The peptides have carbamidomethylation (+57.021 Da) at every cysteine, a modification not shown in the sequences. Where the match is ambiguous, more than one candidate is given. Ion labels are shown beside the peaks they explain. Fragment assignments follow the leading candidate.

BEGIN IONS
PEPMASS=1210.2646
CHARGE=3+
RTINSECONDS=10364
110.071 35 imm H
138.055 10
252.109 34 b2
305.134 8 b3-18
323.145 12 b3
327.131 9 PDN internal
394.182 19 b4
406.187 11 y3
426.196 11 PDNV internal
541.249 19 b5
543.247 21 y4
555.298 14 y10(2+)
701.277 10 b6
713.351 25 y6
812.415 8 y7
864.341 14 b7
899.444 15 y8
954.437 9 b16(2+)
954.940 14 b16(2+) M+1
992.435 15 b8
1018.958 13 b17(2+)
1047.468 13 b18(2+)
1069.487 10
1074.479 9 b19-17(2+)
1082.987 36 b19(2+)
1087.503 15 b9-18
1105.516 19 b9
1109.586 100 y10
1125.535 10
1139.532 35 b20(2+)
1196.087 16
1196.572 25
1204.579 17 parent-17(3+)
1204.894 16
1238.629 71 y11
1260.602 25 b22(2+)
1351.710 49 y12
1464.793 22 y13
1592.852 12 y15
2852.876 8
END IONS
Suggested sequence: HNAAFCYKLPDNVTFEEGALIEPLSVGIHACR (prob. 0.99)
Chemical formula: C161H246N44O48S2
Monoisotopic mass: 3627.7603 Da
Mass error: +3.2 ppm
Measured neutral mass: 3627.772 Da
Residues the ladder does not order: H1-N2, P10-E16, P23-L24, G27-I28, A30-R32

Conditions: The sample was obtained from Homo sapiens. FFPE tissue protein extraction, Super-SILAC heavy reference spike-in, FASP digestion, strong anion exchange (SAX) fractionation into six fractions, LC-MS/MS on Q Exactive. Recorded for this sample: material: prostate tissue (FFPE radical prostatectomy); extract: whole cell protein extract, SAX fractionated; method: Super-SILAC spike-in reference, Q Exactive. Digestion protease: trypsin. Which fragmentation method? HCD.